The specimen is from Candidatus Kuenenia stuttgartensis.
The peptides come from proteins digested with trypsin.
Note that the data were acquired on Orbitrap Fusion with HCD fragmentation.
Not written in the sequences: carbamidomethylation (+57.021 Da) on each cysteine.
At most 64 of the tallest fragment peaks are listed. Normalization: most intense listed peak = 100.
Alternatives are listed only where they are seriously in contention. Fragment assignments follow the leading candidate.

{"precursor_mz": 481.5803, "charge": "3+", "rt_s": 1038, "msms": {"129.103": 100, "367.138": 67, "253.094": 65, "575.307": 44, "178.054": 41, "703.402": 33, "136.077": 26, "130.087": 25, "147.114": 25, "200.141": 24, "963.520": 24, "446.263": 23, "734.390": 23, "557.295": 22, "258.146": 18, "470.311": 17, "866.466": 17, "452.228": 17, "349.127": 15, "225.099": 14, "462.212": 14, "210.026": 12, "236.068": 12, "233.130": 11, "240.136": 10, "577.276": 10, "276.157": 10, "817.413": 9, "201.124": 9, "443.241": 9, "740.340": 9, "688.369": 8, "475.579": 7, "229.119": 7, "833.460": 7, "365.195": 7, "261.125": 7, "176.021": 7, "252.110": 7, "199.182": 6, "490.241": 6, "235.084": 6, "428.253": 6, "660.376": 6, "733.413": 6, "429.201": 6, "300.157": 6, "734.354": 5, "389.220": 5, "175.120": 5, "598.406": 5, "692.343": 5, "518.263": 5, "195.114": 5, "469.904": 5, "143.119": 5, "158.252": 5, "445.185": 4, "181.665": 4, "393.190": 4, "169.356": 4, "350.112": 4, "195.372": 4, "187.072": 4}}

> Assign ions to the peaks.
  147.114 y1 +K
  276.157 y2 +E
  446.263 y4 +GL
  575.307 y5 +E
  703.402 y6 +K
  866.466 y7 +Y
  963.520 y8 +P
  443.241 y11^3 +HNI
  253.094 b2 +DH
  367.138 b3 +N
  577.276 b5 +IP
  740.340 b6 +Y
  129.103 y1-18
  130.087 y1-17
  258.146 y2-18
  428.253 y4-18
  557.295 y5-18
  235.084 b2-18
  349.127 b3-18
  350.112 b3-17
  462.212 b4-18
  490.241 b8-18^2
  225.099 a2
  475.579 p-18^3
  187.072 EG internal
  233.130 PY-28 internal
  252.110 HN internal
  261.125 PY internal
  300.157 EGL internal
  365.195 HNI internal
  389.220 PYK internal
  429.201 EGLE internal
  518.263 PYKE internal
  688.369 PYKEGL internal
  136.077 immonium Y

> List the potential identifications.
1. DHNIPYKEGLEK - firm, 99%